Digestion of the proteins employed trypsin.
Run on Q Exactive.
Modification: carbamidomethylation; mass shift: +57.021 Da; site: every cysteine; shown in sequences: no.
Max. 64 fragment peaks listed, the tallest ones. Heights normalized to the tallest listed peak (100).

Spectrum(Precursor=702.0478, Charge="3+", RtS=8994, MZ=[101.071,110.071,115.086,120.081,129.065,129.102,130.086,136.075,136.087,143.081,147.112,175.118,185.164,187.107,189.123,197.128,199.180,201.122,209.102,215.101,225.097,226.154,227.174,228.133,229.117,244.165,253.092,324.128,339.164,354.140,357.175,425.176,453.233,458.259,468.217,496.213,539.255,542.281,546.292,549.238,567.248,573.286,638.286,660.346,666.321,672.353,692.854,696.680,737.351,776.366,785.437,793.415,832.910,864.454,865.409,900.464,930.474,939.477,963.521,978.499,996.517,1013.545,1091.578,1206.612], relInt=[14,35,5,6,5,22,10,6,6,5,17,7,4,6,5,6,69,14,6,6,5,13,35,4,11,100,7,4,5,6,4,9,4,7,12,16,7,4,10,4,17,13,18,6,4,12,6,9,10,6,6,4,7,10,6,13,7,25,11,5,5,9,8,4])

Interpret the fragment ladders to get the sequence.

A neutral mass of 2103.122 Da follows from the precursor at m/z 702.0478 with charge 3+.

From the C-terminus, the y series, with water plus one proton (19.018) as its origin:
y1 147.112: +128.094 = K
y2 244.165: +97.053 = P
y4 458.259: +214.094 = a gap that fits D + V (order open)
y5 573.286: +115.027 = D
y6 672.353: +99.067 = V
y7 785.437: +113.084 = L/I
y8 900.464: +115.027 = D
y9 1013.545: +113.081 = L/I
Going from the last y ion to the whole peptide (MH+): 1090.58 = a gap (residues unknown)

Start at 1.007 (a proton) and follow the b series from the N-terminus:
b2 227.174: +226.167 = a gap consistent with L/I + L/I
b 793.415: +566.241 = a gap (residues unknown)
b 864.454: +71.039 = A
b 963.521: +99.067 = V
b 1091.578: +128.057 = Q

These steps get as far as [gap 226.167][gap 566.241]AVQLDLVD[gap 214.094]PK, leaving the gaps open. Leu and Ile weigh the same, so both are written L.

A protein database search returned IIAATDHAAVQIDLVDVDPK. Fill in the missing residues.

226.167 Da is II, whose residues add up to 226.168.
566.241 Da is AATDHA, whose residues add up to 566.245.
214.094 Da is VD, whose residues add up to 214.095.
Its calculated mass is 2103.121 Da, and the precursor gives 2103.122.

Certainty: 99%
Annotation:
| m/z | ion |
|---|---|
| 147.112 | y1 |
| 244.165 | y2 |
| 458.259 | y4 |
| 573.286 | y5 |
| 672.353 | y6 |
| 785.437 | y7 |
| 900.464 | y8 |
| 1013.545 | y9 |
| 939.477 | y18 2+ |
| 227.174 | b2 |
| 793.415 | b8 |
| 864.454 | b9 |
| 963.521 | b10 |
| 1091.578 | b11 |
| 546.292 | b11 2+ |
| 660.346 | b13 2+ |
| 129.102 | y1-H2O |
| 130.086 | y1-NH3 |
| 226.154 | y2-H2O |
| 996.517 | y9-NH3 |
| 930.474 | y18-H2O 2+ |
| 199.180 | a2 |
| 115.086 | int AA-CO |
| 143.081 | int AA |
| 187.107 | int VD-CO |
| 201.122 | int ID-CO |
| 209.102 | int HA |
| 215.101 | int VD |
| 225.097 | int DH-CO |
| 228.133 | int VQ |
| 229.117 | int ID |
| 253.092 | int DH |
| 324.128 | int DHA |
| 354.140 | int TDH |
| 357.175 | int QID |
| 425.176 | int ATDH |
| 101.071 | Q immonium |
| 110.071 | H immonium |